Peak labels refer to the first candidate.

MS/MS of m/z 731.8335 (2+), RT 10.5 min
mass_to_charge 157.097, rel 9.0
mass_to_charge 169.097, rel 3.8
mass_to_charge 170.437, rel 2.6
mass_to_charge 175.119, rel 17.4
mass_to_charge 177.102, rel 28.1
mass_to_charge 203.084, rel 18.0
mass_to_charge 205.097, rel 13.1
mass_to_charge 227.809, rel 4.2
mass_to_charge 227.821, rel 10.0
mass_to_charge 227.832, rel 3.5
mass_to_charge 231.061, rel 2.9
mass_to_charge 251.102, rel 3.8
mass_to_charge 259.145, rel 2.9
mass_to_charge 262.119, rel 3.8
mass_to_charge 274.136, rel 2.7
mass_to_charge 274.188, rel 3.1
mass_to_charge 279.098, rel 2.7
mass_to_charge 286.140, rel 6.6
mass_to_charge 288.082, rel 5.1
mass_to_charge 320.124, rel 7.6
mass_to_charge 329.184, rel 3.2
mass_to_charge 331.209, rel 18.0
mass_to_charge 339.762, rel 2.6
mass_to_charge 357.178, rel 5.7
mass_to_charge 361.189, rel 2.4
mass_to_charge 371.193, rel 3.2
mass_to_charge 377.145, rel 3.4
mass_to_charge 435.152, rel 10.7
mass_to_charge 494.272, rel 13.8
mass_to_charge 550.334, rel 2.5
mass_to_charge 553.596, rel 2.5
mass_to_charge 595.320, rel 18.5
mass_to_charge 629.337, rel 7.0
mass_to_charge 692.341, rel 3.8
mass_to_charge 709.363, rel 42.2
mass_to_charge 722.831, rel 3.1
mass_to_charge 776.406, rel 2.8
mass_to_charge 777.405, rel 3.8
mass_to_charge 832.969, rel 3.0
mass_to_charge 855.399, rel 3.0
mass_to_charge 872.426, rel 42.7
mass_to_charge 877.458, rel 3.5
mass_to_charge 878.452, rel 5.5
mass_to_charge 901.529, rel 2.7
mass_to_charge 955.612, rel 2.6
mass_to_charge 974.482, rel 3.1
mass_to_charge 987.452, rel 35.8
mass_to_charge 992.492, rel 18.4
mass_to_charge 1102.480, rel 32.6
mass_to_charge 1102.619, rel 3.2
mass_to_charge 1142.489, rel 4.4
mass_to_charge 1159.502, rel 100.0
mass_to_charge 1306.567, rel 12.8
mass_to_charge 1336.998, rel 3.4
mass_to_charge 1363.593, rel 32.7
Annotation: y1 +R at 175.119, y2 +V at 274.188, y3 +G at 331.209, y4 +Y at 494.272, y5 +T at 595.320, y6 +N at 709.363, y7 +Y at 872.426, y8 +D at 987.452, y9 +D at 1102.480, y10 +G at 1159.502, y11 +F at 1306.567, y12 +G at 1363.593, b2 +VG at 157.097, b4 +FG at 361.189, y6-NH3 at 692.341, y7-NH3 at 855.399, precursor-H2O²⁺ at 722.831, internal-GF-CO at 177.102, internal-GF at 205.097, internal-DD at 231.061, internal-DY-CO at 251.102, internal-GFG at 262.119, internal-DY at 279.098, internal-GDD at 288.082, internal-FGD at 320.124, internal-GFGD at 377.145, internal-FGDD at 435.152
Peptide: VGFGDDYNTYGVR
Match probability: 99%
Chemical formula: C65H91N17O22; Precursor mass error: -0.0 ppm
Looks chimeric with: VADALNTFPNATAR, charge 2, m/z 730.88; its peaks: b3 at 286.140, b4 at 357.178, y6 at 629.337, y7 at 776.406, y8 at 877.458

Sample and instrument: Digestion protease: trypsin. The instrument used was Orbitrap Exploris 240.